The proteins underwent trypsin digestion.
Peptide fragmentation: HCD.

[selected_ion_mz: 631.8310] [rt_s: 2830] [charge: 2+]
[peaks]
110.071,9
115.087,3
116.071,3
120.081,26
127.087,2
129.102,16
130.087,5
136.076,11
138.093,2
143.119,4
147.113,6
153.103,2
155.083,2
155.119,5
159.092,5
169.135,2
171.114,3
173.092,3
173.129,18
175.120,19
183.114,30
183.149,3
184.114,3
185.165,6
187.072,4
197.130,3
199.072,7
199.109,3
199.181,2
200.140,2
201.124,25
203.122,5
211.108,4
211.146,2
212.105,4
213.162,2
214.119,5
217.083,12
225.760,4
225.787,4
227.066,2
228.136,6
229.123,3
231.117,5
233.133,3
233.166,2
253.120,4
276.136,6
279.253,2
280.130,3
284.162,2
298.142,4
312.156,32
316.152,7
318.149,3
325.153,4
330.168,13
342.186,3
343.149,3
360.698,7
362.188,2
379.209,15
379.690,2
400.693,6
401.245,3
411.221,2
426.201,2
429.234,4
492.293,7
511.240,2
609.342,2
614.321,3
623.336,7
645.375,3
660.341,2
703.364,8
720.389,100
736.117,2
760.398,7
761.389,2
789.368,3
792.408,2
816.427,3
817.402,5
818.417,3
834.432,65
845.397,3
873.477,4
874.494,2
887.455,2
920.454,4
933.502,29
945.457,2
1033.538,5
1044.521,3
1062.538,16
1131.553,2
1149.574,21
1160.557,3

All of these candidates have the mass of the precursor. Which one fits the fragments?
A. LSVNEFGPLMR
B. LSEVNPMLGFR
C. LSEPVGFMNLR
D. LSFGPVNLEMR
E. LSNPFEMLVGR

Result: B, LSEVNPMLGFR.

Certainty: 0.99
Assigned peaks:
720.389 → y6
834.432 → y7
312.156 → b3-H2O
183.114 → b2-H2O
933.502 → y8
120.081 → F immonium
201.124 → b2
1149.574 → y10
175.120 → y1
173.129 → a2
1062.538 → y9
379.209 → y3
330.168 → b3
217.083 → internal SE
703.364 → y6-NH3
492.293 → y4
623.336 → y5
199.072 → internal SE-H2O
316.152 → internal SEV
360.698 → y6^2
817.402 → y7-NH3
214.119 → internal VN
429.234 → b4
212.105 → internal NP
298.142 → internal SEV-H2O
143.119 → internal LG-CO
342.186 → internal PML
171.114 → internal LG
411.221 → b4-H2O